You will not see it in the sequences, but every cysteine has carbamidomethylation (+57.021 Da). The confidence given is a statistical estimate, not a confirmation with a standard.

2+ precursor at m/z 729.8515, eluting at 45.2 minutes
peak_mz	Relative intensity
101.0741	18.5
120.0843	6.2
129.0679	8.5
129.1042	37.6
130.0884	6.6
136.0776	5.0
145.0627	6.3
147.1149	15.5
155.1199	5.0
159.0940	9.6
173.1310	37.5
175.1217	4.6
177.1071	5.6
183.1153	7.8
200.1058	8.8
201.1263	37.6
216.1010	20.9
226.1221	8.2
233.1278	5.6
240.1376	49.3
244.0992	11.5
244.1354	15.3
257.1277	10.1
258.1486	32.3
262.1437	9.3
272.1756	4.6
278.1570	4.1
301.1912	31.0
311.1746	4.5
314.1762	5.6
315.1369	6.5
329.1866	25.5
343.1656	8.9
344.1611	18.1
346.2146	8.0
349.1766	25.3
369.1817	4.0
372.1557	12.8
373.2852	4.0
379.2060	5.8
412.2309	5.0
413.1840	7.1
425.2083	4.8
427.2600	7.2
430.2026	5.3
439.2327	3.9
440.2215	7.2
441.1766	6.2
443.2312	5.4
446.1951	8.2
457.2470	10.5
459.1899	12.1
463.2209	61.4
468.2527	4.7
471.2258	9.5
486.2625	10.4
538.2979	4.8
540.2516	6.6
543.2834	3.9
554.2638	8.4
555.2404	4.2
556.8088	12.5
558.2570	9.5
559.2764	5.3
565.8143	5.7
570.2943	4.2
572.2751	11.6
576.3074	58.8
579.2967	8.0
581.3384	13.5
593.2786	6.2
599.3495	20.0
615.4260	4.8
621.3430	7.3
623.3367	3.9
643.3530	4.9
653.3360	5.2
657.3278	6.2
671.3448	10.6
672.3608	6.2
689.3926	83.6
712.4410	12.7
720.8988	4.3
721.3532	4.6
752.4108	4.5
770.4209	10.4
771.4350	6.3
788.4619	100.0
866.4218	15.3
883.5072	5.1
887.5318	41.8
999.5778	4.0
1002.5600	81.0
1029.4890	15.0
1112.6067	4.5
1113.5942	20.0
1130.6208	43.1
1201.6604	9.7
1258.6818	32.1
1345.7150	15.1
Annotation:
  147.11 y1
  278.16 y2
  379.21 y3
  623.34 y5
  866.42 y8
  1029.49 y9
  579.30 y10²⁺
  593.28 b4
  129.10 y1-H2O
  130.09 y1-NH3
  570.29 y10-H2O²⁺
  413.18 b3-NH3
  136.08 imm Y
  159.09 imm W
Proposed peptide: WDKYGADLMTMK [0.90]
Mods: none
Elemental formula: C65H99N15O19S2
Error: +13.8 ppm
Bond coverage: 7 of 11
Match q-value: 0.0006
From protein: Proline--tRNA ligase (proS, A0A2X0R1A9)
Organism: Brochothrix thermosphacta
Residues whose order the peaks leave open: W1-D2, G5-D7, L8-M9
Likely also present: LSGAQDVVLLNSDK, charge 2, m/z 729.90; its peaks: b2 201.13, b3 258.15, y2 262.14, b4 329.19, y3 349.18, b5 457.25, y4 463.22, b6 572.28, y5 576.31, b7 671.34, y6 689.39, y7 788.46, y8 887.53, y9 1002.56, y10 1130.62, y11 1201.66, y12 1258.68, y13 1345.72

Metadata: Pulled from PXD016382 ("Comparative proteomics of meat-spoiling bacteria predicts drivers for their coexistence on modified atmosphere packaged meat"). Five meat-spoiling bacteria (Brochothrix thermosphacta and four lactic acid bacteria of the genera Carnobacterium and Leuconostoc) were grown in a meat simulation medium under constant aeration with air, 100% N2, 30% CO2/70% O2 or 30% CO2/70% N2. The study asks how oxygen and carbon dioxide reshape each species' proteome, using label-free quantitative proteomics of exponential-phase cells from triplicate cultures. Recorded for this sample: material: bacterial cells; medium: meat simulation medium; time: exponential growth phase. Proteins were proteolysed with trypsin. Run on Q Exactive HF-X, fragmented with HCD.